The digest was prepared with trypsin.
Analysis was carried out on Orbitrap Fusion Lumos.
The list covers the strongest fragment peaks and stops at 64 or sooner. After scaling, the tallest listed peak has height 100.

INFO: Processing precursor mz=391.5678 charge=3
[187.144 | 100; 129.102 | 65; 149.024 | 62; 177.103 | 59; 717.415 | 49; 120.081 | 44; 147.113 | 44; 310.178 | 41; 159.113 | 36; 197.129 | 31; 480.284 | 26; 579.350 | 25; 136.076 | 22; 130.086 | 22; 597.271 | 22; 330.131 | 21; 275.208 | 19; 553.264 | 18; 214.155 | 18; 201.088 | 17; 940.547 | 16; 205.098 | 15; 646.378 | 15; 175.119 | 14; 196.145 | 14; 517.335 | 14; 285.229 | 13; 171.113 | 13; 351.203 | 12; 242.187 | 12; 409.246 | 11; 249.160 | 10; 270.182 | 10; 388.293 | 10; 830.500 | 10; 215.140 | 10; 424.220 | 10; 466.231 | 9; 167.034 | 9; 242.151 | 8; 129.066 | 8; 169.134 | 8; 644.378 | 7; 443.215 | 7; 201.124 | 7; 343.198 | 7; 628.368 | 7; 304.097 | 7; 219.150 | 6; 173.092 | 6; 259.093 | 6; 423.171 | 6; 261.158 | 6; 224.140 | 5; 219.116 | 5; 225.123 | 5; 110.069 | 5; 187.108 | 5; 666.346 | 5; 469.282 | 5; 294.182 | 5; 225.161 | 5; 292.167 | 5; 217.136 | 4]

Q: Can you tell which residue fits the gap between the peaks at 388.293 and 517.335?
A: Gap 129.042: glutamate (E), residue mass 129.043.

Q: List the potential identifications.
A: TLQIAEELKK
Match probability: 99%

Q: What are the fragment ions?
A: y1-18 (129.10) | y1-17 (130.09) | y1 (147.11) | a2 (187.14) | b2-18 (197.13) | b2 (215.14) | y2 (275.21) | int(AEE) (330.13) | b3 (343.20) | y3 (388.29) | int(IAEE) (443.22) | y4 (517.34) | y5-18 (628.37) | y5 (646.38) | y6 (717.42) | y7 (830.50) | y8-18 (940.55)

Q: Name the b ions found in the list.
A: b2 and b3.